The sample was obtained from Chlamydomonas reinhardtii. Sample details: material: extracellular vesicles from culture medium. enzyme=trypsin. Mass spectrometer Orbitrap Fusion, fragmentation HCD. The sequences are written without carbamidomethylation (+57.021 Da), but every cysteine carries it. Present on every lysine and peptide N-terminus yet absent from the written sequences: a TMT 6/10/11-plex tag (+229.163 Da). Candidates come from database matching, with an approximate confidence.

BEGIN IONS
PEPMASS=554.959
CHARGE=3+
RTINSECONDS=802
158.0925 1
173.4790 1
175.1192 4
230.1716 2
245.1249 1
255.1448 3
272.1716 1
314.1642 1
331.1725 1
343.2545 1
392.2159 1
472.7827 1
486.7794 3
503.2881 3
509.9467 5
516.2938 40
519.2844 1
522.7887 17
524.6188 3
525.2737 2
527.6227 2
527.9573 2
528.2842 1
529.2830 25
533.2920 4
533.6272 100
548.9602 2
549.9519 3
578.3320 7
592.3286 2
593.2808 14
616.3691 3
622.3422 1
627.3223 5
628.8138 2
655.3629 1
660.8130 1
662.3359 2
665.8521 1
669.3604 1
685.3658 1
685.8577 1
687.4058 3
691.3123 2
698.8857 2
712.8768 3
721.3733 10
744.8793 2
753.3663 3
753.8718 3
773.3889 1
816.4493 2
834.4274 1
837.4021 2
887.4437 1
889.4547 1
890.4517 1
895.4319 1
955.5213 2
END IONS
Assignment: LCLAERPNM[+15.9949]ASR [0.90]
Mods: oxidation on M9; Chemical formula: C65[13C]4H120N21[15N]O21S2; Matched intensity: 44%; Backbone bonds with an ion: 8 of 11; Source protein: Golgi apparatus protein 1 (CHLRE_12g512000v5, A0A2K3D2H8); Location: 939-950; Order not shown by the fragments: P7-N8, M9-S11
What each peak is: y1 = 175.1192; y11^2+ = 660.8130; b1 = 343.2545; b2 = 503.2881; b3 = 616.3691; b4 = 687.4058; b5 = 816.4493; b6^2+ = 486.7794; b8^2+ = 592.3286; b11^2+ = 744.8793; y1-17 = 158.0925; y2-17 = 245.1249; y6-64 = 627.3223; y11-64^2+ = 628.8138; b6-17 = 955.5213; prec-64^3+ = 533.6272; prec-18^3+ = 548.9602; cleaved tag = 230.1716